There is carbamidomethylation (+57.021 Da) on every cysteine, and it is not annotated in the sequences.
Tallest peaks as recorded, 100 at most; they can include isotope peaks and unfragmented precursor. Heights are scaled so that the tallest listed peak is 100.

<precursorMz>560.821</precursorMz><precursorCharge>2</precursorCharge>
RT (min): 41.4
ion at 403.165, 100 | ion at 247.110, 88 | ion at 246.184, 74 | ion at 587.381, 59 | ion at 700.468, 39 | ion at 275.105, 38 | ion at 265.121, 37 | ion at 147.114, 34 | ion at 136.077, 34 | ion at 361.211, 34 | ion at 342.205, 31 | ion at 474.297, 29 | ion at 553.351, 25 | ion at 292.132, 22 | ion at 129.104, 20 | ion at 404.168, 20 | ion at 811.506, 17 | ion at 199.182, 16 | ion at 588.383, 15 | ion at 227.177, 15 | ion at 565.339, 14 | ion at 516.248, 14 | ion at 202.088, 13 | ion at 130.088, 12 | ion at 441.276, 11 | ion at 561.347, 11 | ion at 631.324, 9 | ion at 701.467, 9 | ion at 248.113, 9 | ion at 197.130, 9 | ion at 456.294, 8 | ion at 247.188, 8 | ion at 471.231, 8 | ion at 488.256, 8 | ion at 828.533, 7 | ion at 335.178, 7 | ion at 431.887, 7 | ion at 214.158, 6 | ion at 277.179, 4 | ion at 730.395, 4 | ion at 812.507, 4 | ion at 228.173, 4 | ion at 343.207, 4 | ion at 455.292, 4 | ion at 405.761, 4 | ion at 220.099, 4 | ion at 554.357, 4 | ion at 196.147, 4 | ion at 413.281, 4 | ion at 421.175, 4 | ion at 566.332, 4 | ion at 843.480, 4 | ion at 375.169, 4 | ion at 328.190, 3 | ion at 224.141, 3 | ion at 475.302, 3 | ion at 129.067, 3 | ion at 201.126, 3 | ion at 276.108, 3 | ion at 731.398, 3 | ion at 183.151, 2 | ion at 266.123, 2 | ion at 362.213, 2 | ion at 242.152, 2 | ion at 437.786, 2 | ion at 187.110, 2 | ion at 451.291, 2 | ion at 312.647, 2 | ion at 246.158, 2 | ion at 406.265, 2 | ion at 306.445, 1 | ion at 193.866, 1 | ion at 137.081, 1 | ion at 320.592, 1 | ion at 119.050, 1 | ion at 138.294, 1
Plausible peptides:
  EYQILLDVK: 99%
Formula: C52H85N11O16
Calculated mass: 1119.6176 Da
Backbone bonds with an ion: 7 of 8
Organism: Homo sapiens
Peak assignments: 129.104 (y1-H2O), 130.088 (y1-NH3), 136.077 (imm. Y), 137.081 (imm. Y isotope), 147.114 (y1), 199.182 (int IL-CO), 214.158 (int QI-CO), 227.177 (int IL), 228.173 (y2-H2O), 242.152 (int QI), 246.184 (y2), 247.188 (y2 isotope), 265.121 (a2), 266.123 (a2 isotope), 275.105 (b2-H2O), 276.108 (b2-H2O isotope), 292.132 (int YQ), 328.190 (int LDV), 342.205 (int LLD), 343.207 (int LLD isotope), 361.211 (y3), 362.213 (y3 isotope), 403.165 (b3-H2O), 404.168 (b3-H2O isotope), 405.761 (y7-H2O++), 406.265 (y7-H2O++ isotope), 421.175 (b3), 441.276 (int LLDV), 455.292 (int ILLD), 474.297 (y4), 475.302 (y4 isotope), 516.248 (b4-H2O), 587.381 (y5), 588.383 (y5 isotope), 700.468 (y6), 701.467 (y6 isotope), 811.506 (y7-NH3), 812.507 (y7-NH3 isotope), 828.533 (y7)

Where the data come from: The sample was taken from Homo sapiens. Fragmentation = HCD.